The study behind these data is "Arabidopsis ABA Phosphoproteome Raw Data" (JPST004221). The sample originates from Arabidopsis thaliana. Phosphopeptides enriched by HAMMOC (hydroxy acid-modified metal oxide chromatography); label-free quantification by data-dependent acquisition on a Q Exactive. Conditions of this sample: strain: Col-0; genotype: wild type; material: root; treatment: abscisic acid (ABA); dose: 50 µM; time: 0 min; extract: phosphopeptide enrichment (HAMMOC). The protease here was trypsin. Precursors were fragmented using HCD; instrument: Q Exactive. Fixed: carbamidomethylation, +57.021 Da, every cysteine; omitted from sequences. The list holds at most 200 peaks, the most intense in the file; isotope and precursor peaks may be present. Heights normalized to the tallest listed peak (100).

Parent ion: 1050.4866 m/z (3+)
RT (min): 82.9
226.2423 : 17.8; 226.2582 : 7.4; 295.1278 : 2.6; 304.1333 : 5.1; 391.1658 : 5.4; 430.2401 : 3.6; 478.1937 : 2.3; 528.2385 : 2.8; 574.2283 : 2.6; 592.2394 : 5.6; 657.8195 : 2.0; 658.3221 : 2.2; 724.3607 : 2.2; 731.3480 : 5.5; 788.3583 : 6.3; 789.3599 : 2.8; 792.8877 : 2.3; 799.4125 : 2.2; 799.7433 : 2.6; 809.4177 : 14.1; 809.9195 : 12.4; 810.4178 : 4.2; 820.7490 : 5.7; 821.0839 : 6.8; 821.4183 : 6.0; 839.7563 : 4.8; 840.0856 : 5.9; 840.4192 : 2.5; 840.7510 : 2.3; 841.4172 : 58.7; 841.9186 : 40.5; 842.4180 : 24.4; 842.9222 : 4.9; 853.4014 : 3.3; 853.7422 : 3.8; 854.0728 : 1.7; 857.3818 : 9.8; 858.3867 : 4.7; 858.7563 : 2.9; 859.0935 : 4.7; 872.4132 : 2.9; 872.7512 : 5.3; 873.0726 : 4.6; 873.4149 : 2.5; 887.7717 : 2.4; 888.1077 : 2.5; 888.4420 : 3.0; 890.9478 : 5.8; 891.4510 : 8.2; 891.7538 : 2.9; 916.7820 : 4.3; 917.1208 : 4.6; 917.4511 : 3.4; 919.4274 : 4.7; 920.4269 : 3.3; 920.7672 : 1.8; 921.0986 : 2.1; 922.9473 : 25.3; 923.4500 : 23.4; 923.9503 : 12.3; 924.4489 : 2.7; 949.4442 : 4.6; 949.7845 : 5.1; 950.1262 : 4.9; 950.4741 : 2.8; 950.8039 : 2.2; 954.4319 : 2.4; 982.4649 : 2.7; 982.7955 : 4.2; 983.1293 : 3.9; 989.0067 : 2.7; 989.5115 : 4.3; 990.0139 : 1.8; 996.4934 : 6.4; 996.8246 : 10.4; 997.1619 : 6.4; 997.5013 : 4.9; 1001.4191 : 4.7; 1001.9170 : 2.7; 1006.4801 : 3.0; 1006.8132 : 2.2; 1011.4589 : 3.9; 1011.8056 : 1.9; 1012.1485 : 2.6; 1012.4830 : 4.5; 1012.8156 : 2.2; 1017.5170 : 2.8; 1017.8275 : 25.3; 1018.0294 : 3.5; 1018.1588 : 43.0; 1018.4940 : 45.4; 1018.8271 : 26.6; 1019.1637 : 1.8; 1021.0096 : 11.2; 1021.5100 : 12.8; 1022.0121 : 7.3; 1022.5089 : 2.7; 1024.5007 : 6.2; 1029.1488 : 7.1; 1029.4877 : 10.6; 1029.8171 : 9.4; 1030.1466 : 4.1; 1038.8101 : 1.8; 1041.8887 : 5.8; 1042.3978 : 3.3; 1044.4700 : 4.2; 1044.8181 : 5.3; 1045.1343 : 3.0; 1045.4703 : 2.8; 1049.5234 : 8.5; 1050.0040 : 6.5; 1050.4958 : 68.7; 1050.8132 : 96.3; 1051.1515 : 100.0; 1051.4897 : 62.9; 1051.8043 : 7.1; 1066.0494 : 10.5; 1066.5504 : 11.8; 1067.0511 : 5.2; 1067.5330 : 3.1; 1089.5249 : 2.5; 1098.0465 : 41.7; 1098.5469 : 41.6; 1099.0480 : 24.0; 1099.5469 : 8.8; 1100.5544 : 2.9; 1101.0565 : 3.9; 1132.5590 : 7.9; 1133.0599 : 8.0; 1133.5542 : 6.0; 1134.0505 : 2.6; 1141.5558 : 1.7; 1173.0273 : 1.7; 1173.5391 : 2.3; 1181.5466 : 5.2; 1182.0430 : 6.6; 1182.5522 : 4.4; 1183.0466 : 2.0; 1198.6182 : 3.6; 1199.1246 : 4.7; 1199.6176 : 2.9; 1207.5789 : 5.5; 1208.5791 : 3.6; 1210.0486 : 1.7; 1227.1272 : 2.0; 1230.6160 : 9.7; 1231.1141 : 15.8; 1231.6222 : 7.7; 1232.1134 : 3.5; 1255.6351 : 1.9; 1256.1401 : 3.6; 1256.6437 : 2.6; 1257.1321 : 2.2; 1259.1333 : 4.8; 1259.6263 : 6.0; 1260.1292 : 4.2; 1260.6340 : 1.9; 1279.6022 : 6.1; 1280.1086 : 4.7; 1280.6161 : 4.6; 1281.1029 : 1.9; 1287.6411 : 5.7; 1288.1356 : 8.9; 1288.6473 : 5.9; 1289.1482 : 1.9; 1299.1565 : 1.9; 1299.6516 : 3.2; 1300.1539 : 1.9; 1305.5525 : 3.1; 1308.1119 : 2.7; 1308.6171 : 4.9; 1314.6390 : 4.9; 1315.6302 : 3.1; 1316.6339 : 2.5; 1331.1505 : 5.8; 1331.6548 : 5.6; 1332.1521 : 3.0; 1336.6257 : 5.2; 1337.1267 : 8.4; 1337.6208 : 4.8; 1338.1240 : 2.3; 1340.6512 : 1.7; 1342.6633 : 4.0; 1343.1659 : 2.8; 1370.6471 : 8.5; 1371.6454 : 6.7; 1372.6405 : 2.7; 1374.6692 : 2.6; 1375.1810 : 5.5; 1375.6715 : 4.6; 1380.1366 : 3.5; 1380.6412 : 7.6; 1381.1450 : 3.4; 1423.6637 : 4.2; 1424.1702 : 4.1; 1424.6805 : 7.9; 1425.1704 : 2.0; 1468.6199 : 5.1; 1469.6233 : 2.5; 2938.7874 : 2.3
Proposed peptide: GM[Oxidation]VSSGGPVS[Phospho]PGPVYPGGRPGAGGLMPGM[Oxidation]PGTR (0.95)
Modified residues: oxidation on M2, phosphorylation on S10 and oxidation on M29
Error: +2.7 ppm
Share of listed intensity explained: 61%
Backbone bonds with an ion: 16 of 32
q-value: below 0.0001
Neutral mass: 3148.438 Da
Order taken from the database: G1-M2, P8-V9, P11-G12, P13-V14, G17-R19, P20-A22, G23-M26, P27-M29, P30-R33
Annotation: b3 at 304.13; b4 at 391.17; y4 at 430.24; b5 at 478.19; b7-CH4SO at 528.24; b7-H2O at 574.23; b7 at 592.24; y14++ at 657.82; y14++ M+1 at 658.32; b9-CH4SO at 724.36; y7 at 731.35; b9 at 788.36; b9 M+1 at 789.36; y17++ at 792.89; y18-CH4SO++ at 809.42; y18-CH4SO++ M+1 at 809.92; y18-CH4SO++ M+2 at 810.42; y18++ at 841.42; y18++ M+1 at 841.92; y18++ M+2 at 842.42; y18++ M+3 at 842.92; b10-H3PO4 at 857.38; b10-H3PO4 M+1 at 858.39; y19-CH4SO++ at 890.95; y19-CH4SO++ M+1 at 891.45; y19++ at 922.95; y19++ M+1 at 923.45; y19++ M+2 at 923.95; y19++ M+3 at 924.45; y30+++ at 949.44; y30+++ M+1 at 949.78; y30+++ M+2 at 950.13; b11-H3PO4 at 954.43; y31+++ at 982.46; y31+++ M+1 at 982.80; y31+++ M+2 at 983.13; y21-CH4SO++ at 989.01; y21-CH4SO++ M+1 at 989.51; y21-CH4SO++ M+2 at 990.01; b12-H3PO4 at 1011.46; parent-H3PO4+++ at 1017.83; parent-H3PO4+++ M+1 at 1018.16; parent-H3PO4+++ M+2 at 1018.49; parent-H3PO4+++ M+3 at 1018.83; y21++ at 1021.01; y21++ M+1 at 1021.51; y21++ M+2 at 1022.01; y21++ M+3 at 1022.51; parent-CH4SO+++ at 1029.15; parent-CH4SO+++ M+1 at 1029.49; parent-CH4SO+++ M+2 at 1029.82; parent-CH4SO+++ M+3 at 1030.15; parent-H2O+++ at 1044.47; parent-NH3+++ at 1044.82; y23-CH4SO++ at 1066.05; y23-CH4SO++ M+1 at 1066.55; y23-CH4SO++ M+2 at 1067.05; y11 at 1089.52; y23++ at 1098.05; y23++ M+1 at 1098.55; y23++ M+2 at 1099.05; y23++ M+3 at 1099.55; y24-H3PO4++ at 1132.56; y24-H3PO4++ M+1 at 1133.06; y24-H3PO4++ M+2 at 1133.55; y24-H3PO4++ M+3 at 1134.05; y24-NH3++ at 1173.03; y24-NH3++ M+1 at 1173.54; y24++ at 1181.55; y24++ M+1 at 1182.04; y24++ M+2 at 1182.55; y24++ M+3 at 1183.05; b14-H3PO4 at 1207.58; b14-H3PO4 M+1 at 1208.58; b26++ at 1210.05; y26-H3PO4++ at 1230.62; y26-H3PO4++ M+1 at 1231.11; y26-H3PO4++ M+2 at 1231.62; y26-H3PO4++ M+3 at 1232.11; y27-H3PO4++ at 1259.13; y27-H3PO4++ M+1 at 1259.63; y27-H3PO4++ M+2 at 1260.13; y27-H3PO4++ M+3 at 1260.63; y26++ at 1279.60; y26++ M+1 at 1280.11; y26++ M+2 at 1280.62; y28-H3PO4++ at 1287.64; y28-H3PO4++ M+1 at 1288.14; y28-H3PO4++ M+2 at 1288.65; y28-H3PO4++ M+3 at 1289.15; b14 at 1305.55; y27++ at 1308.11; y27++ M+1 at 1308.62; y14 at 1314.64; y29-H3PO4++ at 1331.15; y29-H3PO4++ M+1 at 1331.65; y29-H3PO4++ M+2 at 1332.15; y28++ at 1336.63; y28++ M+1 at 1337.13; y28++ M+2 at 1337.62; y28++ M+3 at 1338.12; b15-H3PO4 at 1370.65; b15-H3PO4 M+1 at 1371.65; b15-H3PO4 M+2 at 1372.64; y30-H3PO4++ at 1374.67; y30-H3PO4++ M+1 at 1375.18; y30-H3PO4++ M+2 at 1375.67; y29++ at 1380.14; y29++ M+1 at 1380.64; y29++ M+2 at 1381.15; y30++ at 1423.66; y30++ M+1 at 1424.17; y30++ M+2 at 1424.68; y30++ M+3 at 1425.17; b15 at 1468.62; b15 M+1 at 1469.62